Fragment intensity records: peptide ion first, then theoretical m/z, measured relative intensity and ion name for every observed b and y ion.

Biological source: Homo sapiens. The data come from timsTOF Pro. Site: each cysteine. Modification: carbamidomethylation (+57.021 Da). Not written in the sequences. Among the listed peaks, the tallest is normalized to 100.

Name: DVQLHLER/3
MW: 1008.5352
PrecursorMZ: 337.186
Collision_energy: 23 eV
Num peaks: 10
209.126 35 y3^2
277.656 71 y4^2
304.162 38 y2
334.198 35 y5^2
398.227 71 y6^2
417.246 83 y3
418.219 27 b7^2
554.305 100 y4
667.389 46 y5
795.447 46 y6

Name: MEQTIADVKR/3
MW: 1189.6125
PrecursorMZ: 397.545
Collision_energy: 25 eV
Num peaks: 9
294.677 35 y5^2
303.214 21 y2
401.743 23 y7^2
402.282 23 y3
517.309 25 y4
588.346 100 y5
674.318 16 b6
701.430 43 y6
802.478 10 y7

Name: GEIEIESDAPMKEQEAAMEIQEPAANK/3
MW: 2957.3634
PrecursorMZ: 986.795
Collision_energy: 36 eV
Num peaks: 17
261.156 69 y2
429.198 81 b4
500.283 46 y5
542.282 25 b5
629.325 34 y6
715.329 68 b13^2
757.384 91 y7
870.468 42 y8
873.384 41 b8
999.511 54 y9
1044.959 91 b19^2
1130.551 60 y10
1165.530 100 b21^2
1201.588 42 y11
1209.052 38 y22^2
1230.051 52 b22^2
1272.625 10 y12

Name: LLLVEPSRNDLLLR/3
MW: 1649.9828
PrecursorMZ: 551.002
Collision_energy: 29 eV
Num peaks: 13
227.175 15 b2
288.203 9 y2
340.259 26 b3
401.287 15 y3
514.371 28 y4
542.317 47 y9^2
606.838 27 y10^2
629.398 4 y5
656.373 45 y11^2
682.401 9 b12^2
712.915 100 y12^2
743.441 7 y6
769.457 8 y13^2

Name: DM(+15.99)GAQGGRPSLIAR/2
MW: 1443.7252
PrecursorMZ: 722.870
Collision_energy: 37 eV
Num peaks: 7
359.240 100 y3
472.324 83 y4
559.356 77 y5
656.409 74 y6
789.331 67 b8
1125.649 12 y11
1270.621 59 b13

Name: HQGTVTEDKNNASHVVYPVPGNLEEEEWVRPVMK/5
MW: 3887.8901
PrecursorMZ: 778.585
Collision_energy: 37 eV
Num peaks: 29
262.135 39 b5^2
266.125 42 b2
323.146 20 b3
424.194 21 b4
474.274 51 y4
523.262 38 b5
555.762 62 b10^2
624.310 21 b6
630.376 32 y5
691.818 52 b13^2
716.350 31 y11^2
729.444 52 y6
753.353 52 b7
760.348 100 b14^2
809.882 55 b15^2
829.914 48 y13^2
859.416 28 b16^2
868.380 37 b8
906.951 53 y15^2
915.523 44 y7
940.948 39 b17^2
956.485 48 y16^2
1005.012 47 y17^2
1039.009 55 b19^2
1086.543 27 y18^2
1110.517 59 b10
1173.609 22 y9
1302.651 13 y10
1431.694 11 y11

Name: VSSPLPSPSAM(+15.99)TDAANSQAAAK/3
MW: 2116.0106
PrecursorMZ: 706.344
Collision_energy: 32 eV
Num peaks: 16
360.224 70 y4
371.193 34 b4
484.277 46 b5
488.283 32 y5
575.315 76 y6
581.329 61 b6
597.775 100 y12^2
689.358 39 y7
725.336 34 y15^2
760.395 76 y8
768.852 62 y16^2
817.378 58 y17^2
831.432 19 y9
923.483 58 b10
946.459 43 y10
1047.506 28 y11

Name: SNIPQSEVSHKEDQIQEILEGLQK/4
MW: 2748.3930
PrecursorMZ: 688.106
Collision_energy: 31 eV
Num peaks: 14
202.082 94 b2
315.166 47 b3
445.277 100 y4
529.298 56 y9^2
574.320 45 y5
687.404 57 y6
756.352 88 b7
800.488 58 y7
835.952 39 y14^2
929.530 85 y8
947.997 48 y16^2
975.464 54 b17^2
1057.589 63 y9
1105.569 82 y19^2

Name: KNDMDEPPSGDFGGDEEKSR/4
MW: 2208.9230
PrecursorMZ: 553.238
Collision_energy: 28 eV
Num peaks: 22
262.151 52 y2
390.246 85 y3
439.204 70 y8^2
489.213 69 b4
507.713 40 b9^2
512.738 88 y9^2
519.289 39 y4
570.252 62 y10^2
598.763 50 y11^2
604.240 85 b5
642.279 100 y12^2
648.331 39 y5
690.805 52 y13^2
733.282 94 b6
739.331 57 y14^2
763.358 39 y6
820.380 30 y7
830.335 50 b7
861.366 69 y16^2
877.401 6 y8
1024.469 43 y9
1139.496 50 y10

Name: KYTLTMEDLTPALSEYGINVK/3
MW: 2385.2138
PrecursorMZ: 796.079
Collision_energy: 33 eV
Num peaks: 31
347.200 30 y6^2
360.224 26 y3
434.218 30 b7^2
455.237 23 y8^2
473.308 14 y4
491.731 16 b8^2
506.297 19 b4
511.779 13 y9^2
530.330 28 y5
548.273 24 b9^2
595.824 100 y11^2
598.797 24 b10^2
607.345 17 b5
646.348 31 y12^2
682.842 9 b12^2
693.393 26 y6
738.385 13 b6
739.384 15 b13^2
782.900 22 b14^2
822.436 13 y7
867.428 14 b7
909.468 24 y8
982.455 6 b8
997.511 14 y18^2
1022.552 25 y9
1093.589 14 y10
1095.539 11 b9
1120.561 19 b20^2
1190.642 12 y11
1196.587 18 b10
1564.793 17 b14

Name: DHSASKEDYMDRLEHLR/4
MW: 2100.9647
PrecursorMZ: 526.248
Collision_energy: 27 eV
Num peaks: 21
253.093 47 b2
288.203 59 y2
340.125 47 b3
411.162 57 b4
412.248 76 y6^2
425.262 40 y3
435.683 45 b8^2
469.762 28 y7^2
498.194 28 b5
517.215 51 b9^2
535.282 62 y8^2
554.305 6 y4
616.814 80 y9^2
626.289 32 b6
667.389 35 y5
674.327 100 y10^2
738.849 97 y11^2
755.332 74 b7
802.896 60 y12^2
846.412 56 y13^2
1232.620 17 y9

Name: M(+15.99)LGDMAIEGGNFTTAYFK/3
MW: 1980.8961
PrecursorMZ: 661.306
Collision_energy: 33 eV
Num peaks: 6
433.175 35 b4
564.216 80 b5
635.253 100 b6
730.377 13 y6
748.337 94 b7
877.445 72 y7

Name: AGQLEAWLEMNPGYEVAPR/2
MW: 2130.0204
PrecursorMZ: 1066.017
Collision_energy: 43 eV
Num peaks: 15
257.124 49 b3
272.172 44 y2
343.209 40 y3
370.208 85 b4
499.251 75 b5
570.288 100 b6
571.320 63 y5
756.367 77 b7
791.405 9 y7
869.452 56 b8
888.457 63 y8
998.494 53 b9
1133.541 71 y10
1243.578 17 b11
1262.583 44 y11

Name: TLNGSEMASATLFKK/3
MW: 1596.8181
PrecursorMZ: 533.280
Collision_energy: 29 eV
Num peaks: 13
215.139 55 b2
275.208 89 y2
422.276 92 y3
535.360 62 y4
602.278 24 b6
635.329 86 y12^2
636.408 57 y5
692.350 100 y13^2
707.445 55 y6
794.477 72 y7
865.514 64 y8
996.555 68 y9
1212.629 66 y11